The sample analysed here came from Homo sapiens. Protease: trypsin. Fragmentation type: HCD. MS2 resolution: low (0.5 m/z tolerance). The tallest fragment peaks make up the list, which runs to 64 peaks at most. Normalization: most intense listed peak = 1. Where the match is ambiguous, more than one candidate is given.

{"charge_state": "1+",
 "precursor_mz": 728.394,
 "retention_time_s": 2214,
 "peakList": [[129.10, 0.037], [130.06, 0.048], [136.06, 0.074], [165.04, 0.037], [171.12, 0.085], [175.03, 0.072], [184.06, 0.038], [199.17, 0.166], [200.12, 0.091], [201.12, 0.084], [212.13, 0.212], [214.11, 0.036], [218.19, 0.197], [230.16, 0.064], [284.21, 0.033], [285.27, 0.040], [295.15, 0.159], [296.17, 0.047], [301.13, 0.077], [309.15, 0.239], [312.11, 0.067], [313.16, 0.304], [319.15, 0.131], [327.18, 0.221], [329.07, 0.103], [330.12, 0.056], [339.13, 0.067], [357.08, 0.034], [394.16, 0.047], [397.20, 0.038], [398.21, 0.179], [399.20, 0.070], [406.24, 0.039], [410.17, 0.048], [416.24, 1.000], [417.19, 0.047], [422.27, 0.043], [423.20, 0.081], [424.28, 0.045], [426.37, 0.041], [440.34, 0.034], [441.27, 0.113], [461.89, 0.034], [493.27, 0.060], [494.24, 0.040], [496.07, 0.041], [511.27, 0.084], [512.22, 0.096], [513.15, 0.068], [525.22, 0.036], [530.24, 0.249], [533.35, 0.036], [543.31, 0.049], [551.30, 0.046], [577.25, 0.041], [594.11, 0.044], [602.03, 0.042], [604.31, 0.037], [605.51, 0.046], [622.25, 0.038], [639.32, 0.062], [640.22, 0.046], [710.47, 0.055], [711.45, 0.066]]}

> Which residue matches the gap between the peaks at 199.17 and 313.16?
A difference of 113.99 is observed; it matches asparagine (N), residue mass 114.04.

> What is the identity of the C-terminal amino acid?
It is alanine (A).

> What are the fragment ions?
171.12 (a2), 199.17 (b2), 218.19 (y2), 313.16 (b3), 319.15 (y3), 398.21 (y4-H2O), 416.24 (y4), 417.19 (y4 isotope), 511.27 (b5), 512.22 (y5-H2O), 530.24 (y5)

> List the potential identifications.
VVNPTQA [99%]

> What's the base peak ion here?
The signal at m/z 416.24 corresponds to y4, namely the last 4 residues (PTQA), charge 1+.